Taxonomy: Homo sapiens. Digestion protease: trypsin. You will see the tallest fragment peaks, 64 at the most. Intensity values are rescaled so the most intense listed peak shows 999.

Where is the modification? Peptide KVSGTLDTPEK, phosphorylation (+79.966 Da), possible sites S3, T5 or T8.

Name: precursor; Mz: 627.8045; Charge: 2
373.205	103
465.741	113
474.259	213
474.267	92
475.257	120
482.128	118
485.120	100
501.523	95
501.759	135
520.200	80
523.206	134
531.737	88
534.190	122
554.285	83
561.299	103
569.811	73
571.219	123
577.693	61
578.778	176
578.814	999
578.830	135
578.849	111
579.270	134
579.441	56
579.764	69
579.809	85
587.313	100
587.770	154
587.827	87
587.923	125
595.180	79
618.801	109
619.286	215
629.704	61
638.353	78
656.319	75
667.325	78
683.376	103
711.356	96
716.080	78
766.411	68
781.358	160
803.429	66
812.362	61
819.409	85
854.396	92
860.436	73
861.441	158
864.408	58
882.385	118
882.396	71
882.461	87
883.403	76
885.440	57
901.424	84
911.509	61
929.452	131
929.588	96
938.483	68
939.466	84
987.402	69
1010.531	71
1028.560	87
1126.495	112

The answer is S3, corresponding to KVS(ph)GTLDTPEK. The fragment evidence, y7 at 803.429 and y8 at 860.436, agrees with S3 but not with T5. y4 at 474.259, b7 at 781.358 and y8 at 860.436: consistent with S3, not with T8.

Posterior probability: 95%
Fragment assignments: 373.205 y3, 474.259 y4, 578.814 p-H3PO4^2, 618.801 p-H2O^2, 619.286 p-NH3^2, 683.376 b7-H3PO4, 781.358 b7, 803.429 y7, 854.396 a8, 860.436 y8, 882.396 b8, 883.403 b8+i, 929.452 y9-H3PO4, 1010.531 b10-H3PO4, 1126.495 y10